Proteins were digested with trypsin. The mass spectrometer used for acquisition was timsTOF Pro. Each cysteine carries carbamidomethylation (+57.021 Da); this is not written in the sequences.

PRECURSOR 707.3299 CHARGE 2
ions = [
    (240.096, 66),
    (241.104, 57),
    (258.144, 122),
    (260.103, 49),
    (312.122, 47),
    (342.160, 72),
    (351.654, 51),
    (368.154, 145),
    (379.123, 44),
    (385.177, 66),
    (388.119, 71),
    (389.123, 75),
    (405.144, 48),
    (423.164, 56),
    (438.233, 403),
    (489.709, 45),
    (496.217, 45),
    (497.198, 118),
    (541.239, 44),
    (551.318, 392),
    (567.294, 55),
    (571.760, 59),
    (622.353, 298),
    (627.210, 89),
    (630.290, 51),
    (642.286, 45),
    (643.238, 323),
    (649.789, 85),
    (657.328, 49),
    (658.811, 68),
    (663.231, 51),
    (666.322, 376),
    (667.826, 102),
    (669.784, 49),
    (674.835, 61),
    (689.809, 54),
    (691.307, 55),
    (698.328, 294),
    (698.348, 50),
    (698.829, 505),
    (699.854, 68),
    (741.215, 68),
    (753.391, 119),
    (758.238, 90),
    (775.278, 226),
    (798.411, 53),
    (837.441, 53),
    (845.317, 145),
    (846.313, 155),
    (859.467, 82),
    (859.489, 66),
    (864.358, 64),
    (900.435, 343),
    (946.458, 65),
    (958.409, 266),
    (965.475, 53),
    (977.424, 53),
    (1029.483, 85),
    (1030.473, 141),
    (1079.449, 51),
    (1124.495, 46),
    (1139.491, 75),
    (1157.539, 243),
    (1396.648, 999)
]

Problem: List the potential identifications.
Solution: QQQEM(ox)MALYQK
Estimated confidence: fairly confident
Other contenders: QQQEMM(ox)ALYQK, doubtful
Positional isomers that this scan does not fully resolve.

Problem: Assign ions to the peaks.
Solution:
438.23	y3
551.32	y4
622.35	y5
753.39	y6
900.44	y7
1029.48	y8
1157.54	y9
385.18	b3
1139.49	b9
258.14	y2-NH3
965.48	y8-CH4SO
240.10	b2-NH3
368.15	b3-NH3
496.22	b4-H2O
497.20	b4-NH3
643.24	b5-H2O
775.28	b6-NH3
845.32	b7-H2O
846.31	b7-NH3
958.41	b8-H2O
698.33	precursor-H2O 2+
698.83	precursor-NH3 2+
405.14	internal QEM(ox)